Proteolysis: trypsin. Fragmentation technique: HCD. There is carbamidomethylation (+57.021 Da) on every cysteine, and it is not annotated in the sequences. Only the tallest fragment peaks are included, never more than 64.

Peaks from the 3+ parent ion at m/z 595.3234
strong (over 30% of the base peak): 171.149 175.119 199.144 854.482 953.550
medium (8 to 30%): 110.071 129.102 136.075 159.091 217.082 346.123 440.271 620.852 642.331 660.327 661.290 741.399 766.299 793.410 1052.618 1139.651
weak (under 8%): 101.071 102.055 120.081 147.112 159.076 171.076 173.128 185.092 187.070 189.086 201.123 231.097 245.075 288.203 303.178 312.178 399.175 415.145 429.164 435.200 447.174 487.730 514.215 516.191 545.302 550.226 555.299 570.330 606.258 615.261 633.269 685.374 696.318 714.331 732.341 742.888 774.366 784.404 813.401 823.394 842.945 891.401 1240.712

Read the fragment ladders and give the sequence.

Precursor m/z 595.3234 at 3+ works out to 1782.948 Da neutral mass.

With water plus a proton (19.018) as the starting point, the y ladder from the C-terminus reads:
y1 175.119: +156.101 = R
y2 312.178: +137.059 = H
y3 440.271: +128.093 = K
y4 555.299: +115.028 = D
y5 642.331: +87.032 = S
y6 741.399: +99.068 = V
y7 854.482: +113.083 = L/I
y8 953.550: +99.068 = V
y9 1052.618: +99.068 = V
y10 1139.651: +87.033 = S
End of the y ladder to MH+: 644.30 = an unresolved gap

b series, N-terminal residue first, counted from a proton (1.007):
b2 199.144: +198.137 = tentatively V + V
b(n) 732.341: +533.197 = an unresolved gap

From b 199.144, y 1139.651 and the neutral mass: 446.17 = an unresolved gap

The steps fix (198.137 Da)(446.17 Da)SVVLVSDKHR, where a mass stands for residues that they leave open. Any L could be I.

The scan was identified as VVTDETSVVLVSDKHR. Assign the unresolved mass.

198.137 Da is VV, whose residues add up to 198.137.
446.17 Da is TDET, whose residues add up to 446.165.
The peptide's calculated mass is 1782.948 Da.

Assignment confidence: secure
Ions assigned: [(171.15, "a2"), (854.48, "y7"), (953.55, "y8"), (175.12, "y1"), (199.14, "b2"), (642.33, "y5"), (741.40, "y6"), (793.41, "y14 2+"), (440.27, "y3"), (217.08, "int TD"), (1139.65, "y10"), (346.12, "int TDE"), (1052.62, "y9"), (620.85, "y11 2+"), (110.07, "imm H"), (685.37, "y12 2+"), (312.18, "y2"), (742.89, "y13 2+"), (201.12, "int VT"), (189.09, "int TS"), (102.06, "imm E"), (570.33, "y10 2+"), (555.30, "y4"), (245.08, "int DE"), (171.08, "int TS-H2O"), (784.40, "y14-H2O 2+"), (842.95, "y15 2+"), (447.17, "int TDET"), (732.34, "b7"), (714.33, "b7-H2O"), (173.13, "int VT-CO"), (231.10, "int ET"), (813.40, "b8-H2O")]